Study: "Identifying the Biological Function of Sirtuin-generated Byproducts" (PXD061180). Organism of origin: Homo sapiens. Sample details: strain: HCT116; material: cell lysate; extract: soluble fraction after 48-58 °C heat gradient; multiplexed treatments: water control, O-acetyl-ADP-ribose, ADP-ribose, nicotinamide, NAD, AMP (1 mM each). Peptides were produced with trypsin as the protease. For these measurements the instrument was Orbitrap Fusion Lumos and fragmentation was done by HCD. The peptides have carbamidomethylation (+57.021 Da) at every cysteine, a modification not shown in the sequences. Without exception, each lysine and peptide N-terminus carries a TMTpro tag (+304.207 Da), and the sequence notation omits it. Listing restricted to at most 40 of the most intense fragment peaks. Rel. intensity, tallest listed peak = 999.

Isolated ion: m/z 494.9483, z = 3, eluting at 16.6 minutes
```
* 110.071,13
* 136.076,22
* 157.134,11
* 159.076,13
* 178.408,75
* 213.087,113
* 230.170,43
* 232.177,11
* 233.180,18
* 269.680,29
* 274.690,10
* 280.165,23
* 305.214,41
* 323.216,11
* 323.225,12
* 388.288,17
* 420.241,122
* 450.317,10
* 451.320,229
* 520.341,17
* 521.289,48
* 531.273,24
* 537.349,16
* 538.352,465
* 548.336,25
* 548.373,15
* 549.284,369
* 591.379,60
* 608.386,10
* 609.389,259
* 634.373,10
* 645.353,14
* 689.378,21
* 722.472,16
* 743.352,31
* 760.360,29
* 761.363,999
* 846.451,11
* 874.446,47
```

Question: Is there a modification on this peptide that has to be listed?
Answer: Modifications to report: none.

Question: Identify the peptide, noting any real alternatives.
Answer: DEPDIASK, probability 0.99

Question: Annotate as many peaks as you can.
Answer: 159.076 internal-AS | 213.087 internal-PD | 269.680 y2++ | 305.214 cleaved tag | 420.241 b1 | 451.320 y1 | 520.341 y2-H2O | 521.289 a2 | 531.273 b2-H2O | 538.352 y2 | 549.284 b2 | 591.379 y3-H2O | 609.389 y3 | 722.472 y4 | 743.352 b4-H2O | 761.363 b4 | 846.451 a5 | 874.446 b5